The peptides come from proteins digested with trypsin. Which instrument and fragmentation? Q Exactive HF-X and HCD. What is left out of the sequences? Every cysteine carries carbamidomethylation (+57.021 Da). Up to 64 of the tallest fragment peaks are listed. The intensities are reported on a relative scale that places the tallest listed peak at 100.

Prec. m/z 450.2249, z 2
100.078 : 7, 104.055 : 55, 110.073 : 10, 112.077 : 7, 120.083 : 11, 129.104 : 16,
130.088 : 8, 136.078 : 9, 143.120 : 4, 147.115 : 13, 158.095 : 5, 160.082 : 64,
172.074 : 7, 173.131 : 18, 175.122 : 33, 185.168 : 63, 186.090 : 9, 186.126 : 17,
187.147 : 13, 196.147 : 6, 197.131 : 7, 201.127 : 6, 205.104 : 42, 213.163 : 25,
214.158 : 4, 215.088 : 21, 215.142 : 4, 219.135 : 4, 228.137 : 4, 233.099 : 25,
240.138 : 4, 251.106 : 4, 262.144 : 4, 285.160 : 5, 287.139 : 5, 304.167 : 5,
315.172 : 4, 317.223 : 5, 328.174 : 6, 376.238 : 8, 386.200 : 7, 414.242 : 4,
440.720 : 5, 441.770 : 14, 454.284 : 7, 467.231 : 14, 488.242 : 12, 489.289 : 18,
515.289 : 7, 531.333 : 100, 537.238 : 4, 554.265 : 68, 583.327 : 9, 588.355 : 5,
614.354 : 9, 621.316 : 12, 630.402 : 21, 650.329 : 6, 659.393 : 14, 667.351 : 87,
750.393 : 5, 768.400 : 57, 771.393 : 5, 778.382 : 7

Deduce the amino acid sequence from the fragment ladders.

Taking the precursor at m/z 450.2249 with its charge of 2+, we get a neutral mass of 898.435 Da.

The y series is read from the C-terminus and starts from water plus a proton (19.018):
y1 175.122: +156.104 = R
y2 304.167: +129.045 = E
y3 467.231: +163.064 = Y
y4 554.265: +87.034 = S
y5 667.351: +113.086 = L/I
y6 768.400: +101.049 = T
Final y -> MH+: 131.04 = M

For the matched peptide, MTLSYER, the calculated mass is 898.422 Da. The ladders do not distinguish L from I.

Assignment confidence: 99%
Peak identities: {"y1 +R": 175.122, "y2 +E": 304.167, "y3 +Y": 467.231, "y4 +S": 554.265, "y5 +L": 667.351, "y6 +T": 768.400, "b2 +MT": 233.099, "y1-17": 158.095, "y2-17": 287.139, "y4-17": 537.238, "y5-17": 650.329, "y6-18": 750.393, "b2-18": 215.088, "b3-18": 328.174, "a2": 205.104, "internal LS-28": 173.131, "internal TL-28": 187.147, "internal TL-18": 197.131, "internal LS": 201.127, "internal TL": 215.142, "internal SY": 251.106, "M immonium": 104.055, "Y immonium": 136.078}